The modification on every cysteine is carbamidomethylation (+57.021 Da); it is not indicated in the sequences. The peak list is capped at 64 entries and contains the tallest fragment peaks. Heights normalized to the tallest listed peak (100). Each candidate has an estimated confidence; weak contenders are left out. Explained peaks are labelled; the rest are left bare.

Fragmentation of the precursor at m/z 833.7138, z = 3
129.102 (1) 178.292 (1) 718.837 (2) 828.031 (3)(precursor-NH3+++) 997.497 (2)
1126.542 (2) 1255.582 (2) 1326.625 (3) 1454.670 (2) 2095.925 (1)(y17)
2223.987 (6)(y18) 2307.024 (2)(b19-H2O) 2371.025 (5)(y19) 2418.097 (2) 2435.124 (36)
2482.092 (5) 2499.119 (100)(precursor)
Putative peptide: KM[Oxidation]QQNIQELEEQLEEEESAR and a sodium ion in place of a proton (+21.982 Da), position not fixed by the fragments - 35%
Measured neutral mass: 2498.120 Da

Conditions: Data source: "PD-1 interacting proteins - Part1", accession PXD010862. The origin of the sample is Mus musculus. The sample: material: CD4+ effector T cells; extract: Strep-Tactin affinity purification of PD-1 complexes. Proteins were subjected to digestion with trypsin. Source instrument: Orbitrap Fusion Lumos. Charge deconvolution was applied to those fragments whose charge was readable.